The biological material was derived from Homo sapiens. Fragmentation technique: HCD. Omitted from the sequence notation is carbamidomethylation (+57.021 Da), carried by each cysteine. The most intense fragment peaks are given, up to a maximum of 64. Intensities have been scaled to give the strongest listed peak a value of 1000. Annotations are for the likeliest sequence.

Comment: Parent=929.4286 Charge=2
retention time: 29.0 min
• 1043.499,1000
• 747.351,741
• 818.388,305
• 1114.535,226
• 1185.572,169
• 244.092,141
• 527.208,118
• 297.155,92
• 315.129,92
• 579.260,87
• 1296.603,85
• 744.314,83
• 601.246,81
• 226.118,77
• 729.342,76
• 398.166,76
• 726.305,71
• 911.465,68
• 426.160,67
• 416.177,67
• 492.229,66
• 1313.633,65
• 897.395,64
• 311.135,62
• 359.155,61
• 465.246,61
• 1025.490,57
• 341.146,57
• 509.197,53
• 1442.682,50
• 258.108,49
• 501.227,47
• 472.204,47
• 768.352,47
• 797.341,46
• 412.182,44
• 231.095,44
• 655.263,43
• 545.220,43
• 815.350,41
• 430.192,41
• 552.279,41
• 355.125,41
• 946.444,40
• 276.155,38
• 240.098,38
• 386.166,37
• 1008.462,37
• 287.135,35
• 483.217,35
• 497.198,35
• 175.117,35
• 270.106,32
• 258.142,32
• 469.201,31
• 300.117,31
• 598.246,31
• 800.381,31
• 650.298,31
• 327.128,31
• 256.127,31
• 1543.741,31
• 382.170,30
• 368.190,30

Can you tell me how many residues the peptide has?
19 residues long.

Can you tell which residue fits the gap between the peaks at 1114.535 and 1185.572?
gap=71.037; residue=alanine (A); residue mass=71.037

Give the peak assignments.
* 226.12 = PQ internal
* 231.10 = TE internal
* 240.10 = EQ-H2O internal
* 244.09 = b3
* 256.13 = PAS internal
* 258.11 = EQ internal
* 258.14 = y2-H2O
* 276.16 = y2
* 287.14 = a4
* 297.16 = APQ internal
* 315.13 = b4
* 341.15 = TEQ-H2O internal
* 359.16 = TEQ internal
* 368.19 = QAAP internal
* 398.17 = b5-H2O
* 416.18 = b5
* 430.19 = ATEQ internal
* 465.25 = PQAPA internal
* 472.20 = PASSE internal
* 492.23 = y4
* 527.21 = b6-H2O
* 545.22 = b6
* 552.28 = PQAPAS internal
* 579.26 = y5
* 601.25 = PASSEE internal
* 650.30 = y6
* 655.26 = b7-H2O
* 726.31 = b8-H2O
* 729.34 = y7-H2O
* 744.31 = b8
* 747.35 = y7
* 797.34 = b9-H2O
* 800.38 = y8-H2O
* 815.35 = b9
* 818.39 = y8
* 946.44 = y9
* 1025.49 = y10-H2O
* 1043.50 = y10
* 1114.54 = y11
* 1185.57 = y12
* 1296.60 = y13-NH3
* 1313.63 = y13
* 1442.68 = y14

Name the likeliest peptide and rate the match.
1) GDAATEQAAPQAPASSEEK - 99%

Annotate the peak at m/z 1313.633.
For m/z 1313.633, the assignment is y13: the last 13 residues (QAAPQAPASSEEK), charge 1+.

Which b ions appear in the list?
b3, b4, b5, b6, b8 and b9.

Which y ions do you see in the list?
y2, y4, y5, y6, y7, y8, y9, y10, y11, y12, y13 and y14.